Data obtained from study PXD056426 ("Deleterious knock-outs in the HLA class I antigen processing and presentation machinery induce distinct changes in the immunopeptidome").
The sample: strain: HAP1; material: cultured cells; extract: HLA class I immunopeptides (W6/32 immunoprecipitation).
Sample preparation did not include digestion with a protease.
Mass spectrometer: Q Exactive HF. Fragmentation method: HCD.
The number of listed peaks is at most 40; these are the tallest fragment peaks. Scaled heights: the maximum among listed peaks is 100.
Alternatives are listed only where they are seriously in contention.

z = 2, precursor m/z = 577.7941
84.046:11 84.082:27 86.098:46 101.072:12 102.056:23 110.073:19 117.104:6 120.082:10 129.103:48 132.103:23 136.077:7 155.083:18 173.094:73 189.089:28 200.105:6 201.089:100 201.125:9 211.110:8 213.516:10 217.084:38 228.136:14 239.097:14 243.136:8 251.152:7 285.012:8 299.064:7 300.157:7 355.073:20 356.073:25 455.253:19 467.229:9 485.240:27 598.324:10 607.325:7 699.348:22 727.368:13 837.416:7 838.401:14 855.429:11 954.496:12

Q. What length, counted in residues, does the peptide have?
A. Length: 10 residues.

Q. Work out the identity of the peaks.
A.
imm(E-H2O) 84.05
imm(L/I) 86.10
imm(Q) 101.07
imm(E) 102.06
imm(H) 110.07
y1 132.10
a2 173.09
SE-CO internal 189.09
b2 201.09
SE internal 217.08
VQ internal 228.14
y2-H2O 243.14
LH internal 251.15
b3 300.16
y4-H2O 467.23
y4 485.24
y5 598.32
y6 727.37
y7-H2O 837.42
y7-NH3 838.40
y7 855.43
y8 954.50

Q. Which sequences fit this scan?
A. AEVQELHSEL
Confidence in the match: 99%

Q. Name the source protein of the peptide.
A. Protein zyg-11 homolog B (ZYG11B, Q9C0D3), residues 569 to 578.

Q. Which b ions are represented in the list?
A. b2 and b3.

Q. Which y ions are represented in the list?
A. y1, y4, y5, y6, y7 and y8.